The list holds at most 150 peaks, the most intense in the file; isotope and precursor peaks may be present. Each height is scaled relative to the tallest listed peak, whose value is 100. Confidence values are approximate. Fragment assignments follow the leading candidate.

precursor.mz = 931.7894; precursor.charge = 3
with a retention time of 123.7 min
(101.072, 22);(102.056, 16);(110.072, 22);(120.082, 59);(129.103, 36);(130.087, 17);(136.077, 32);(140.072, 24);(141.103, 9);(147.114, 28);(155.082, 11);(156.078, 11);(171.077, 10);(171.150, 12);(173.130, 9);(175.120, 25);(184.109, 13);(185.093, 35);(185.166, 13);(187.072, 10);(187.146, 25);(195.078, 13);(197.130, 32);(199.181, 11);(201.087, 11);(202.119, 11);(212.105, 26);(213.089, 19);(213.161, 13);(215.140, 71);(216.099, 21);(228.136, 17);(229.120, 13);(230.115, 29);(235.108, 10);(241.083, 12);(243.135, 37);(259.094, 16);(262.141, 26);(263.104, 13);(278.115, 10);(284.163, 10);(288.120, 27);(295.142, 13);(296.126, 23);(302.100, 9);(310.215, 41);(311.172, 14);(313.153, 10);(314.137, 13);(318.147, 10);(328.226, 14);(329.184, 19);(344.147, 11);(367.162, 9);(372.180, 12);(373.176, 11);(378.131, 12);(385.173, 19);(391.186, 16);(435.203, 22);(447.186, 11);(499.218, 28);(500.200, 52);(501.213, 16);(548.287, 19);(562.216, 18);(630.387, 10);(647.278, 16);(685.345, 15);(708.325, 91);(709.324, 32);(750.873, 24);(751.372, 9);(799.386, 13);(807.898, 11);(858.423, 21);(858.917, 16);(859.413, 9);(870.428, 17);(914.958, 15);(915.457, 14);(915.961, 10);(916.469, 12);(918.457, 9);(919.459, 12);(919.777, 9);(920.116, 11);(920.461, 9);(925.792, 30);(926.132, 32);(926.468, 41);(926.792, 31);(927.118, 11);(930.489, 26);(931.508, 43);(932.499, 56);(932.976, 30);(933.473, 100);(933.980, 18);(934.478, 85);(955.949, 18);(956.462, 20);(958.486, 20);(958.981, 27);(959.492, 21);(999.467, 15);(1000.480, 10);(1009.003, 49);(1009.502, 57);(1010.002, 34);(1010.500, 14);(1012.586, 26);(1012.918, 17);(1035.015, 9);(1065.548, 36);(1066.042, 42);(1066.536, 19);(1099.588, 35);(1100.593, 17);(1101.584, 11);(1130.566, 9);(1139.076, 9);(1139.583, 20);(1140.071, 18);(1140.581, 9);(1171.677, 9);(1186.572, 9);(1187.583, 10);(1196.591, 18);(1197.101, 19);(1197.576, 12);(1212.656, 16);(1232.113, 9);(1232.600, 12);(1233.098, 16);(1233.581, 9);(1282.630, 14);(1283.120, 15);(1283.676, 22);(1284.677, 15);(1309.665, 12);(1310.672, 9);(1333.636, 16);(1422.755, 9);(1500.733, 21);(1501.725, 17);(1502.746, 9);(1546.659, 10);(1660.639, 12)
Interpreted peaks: 147.114 (y1), 262.141 (y2), 391.186 (y3), 708.325 (y6), 918.457 (y8), 1500.733 (y13), 750.873 (y13^2+), 807.898 (y14^2+), 858.423 (y15^2+), 914.958 (y16^2+), 958.486 (y17^2+), 1009.003 (y18^2+), 1065.548 (y19^2+), 1139.076 (y20^2+), 1196.591 (y21^2+), 1232.113 (y22^2+), 1282.630 (y23^2+), 230.115 (b2), 129.103 (y1-H2O), 130.087 (y1-NH3), 373.176 (y3-H2O), 1186.572 (y10-NH3), 799.386 (y14-NH3^2+), 1130.566 (y20-NH3^2+), 1187.583 (y21-H2O^2+), 212.105 (b2-H2O), 213.089 (b2-NH3), 313.153 (b3-H2O), 314.137 (b3-NH3), 385.173 (b4-NH3), 499.218 (b5-H2O), 500.200 (b5-NH3), 647.278 (b6-NH3), 1035.015 (b19-NH3^2+), 101.072 (a1), 202.119 (a2), 925.792 (p-H2O^3+), 288.120 (int. TAD), 311.172 (int. LTN-H2O), 318.147 (int. PGY), 329.184 (int. LTN), 562.216 (int. PGYED), 102.056 (immonium E), 120.082 (immonium F), 136.077 (immonium Y), 709.324 (y6 M+1), 751.372 (y13^2+ M+1), 915.457 (y16^2+ M+1), 915.961 (y16^2+ M+2), 916.469 (y16^2+ M+3), 926.132 (p-H2O^3+ M+1), 926.468 (p-H2O^3+ M+2), 958.981 (y17^2+ M+1), 1009.502 (y18^2+ M+1), 1010.002 (y18^2+ M+2), 1010.500 (y18^2+ M+3), 1066.042 (y19^2+ M+1), 1066.536 (y19^2+ M+2), 1139.583 (y20^2+ M+1), 1197.101 (y21^2+ M+1), 1501.725 (y13 M+1)
Leading candidate: QTTADFLTSLTNPAEREPLPGYEDK (90%)
PTMs: none
Calculated monoisotopic mass: 2792.3505 Da
Share of listed intensity explained: 45%
Backbone bonds with an ion: 16 of 24
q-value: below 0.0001
Measured neutral mass: 2792.346 Da

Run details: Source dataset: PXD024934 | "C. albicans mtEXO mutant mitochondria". The specimen is from Candida albicans. Sample details: material: isolated mitochondria; extract: FASP trypsin digest. Protein digestion was performed with trypsin. The spectra come from LTQ Orbitrap Elite, and fragmentation was by HCD.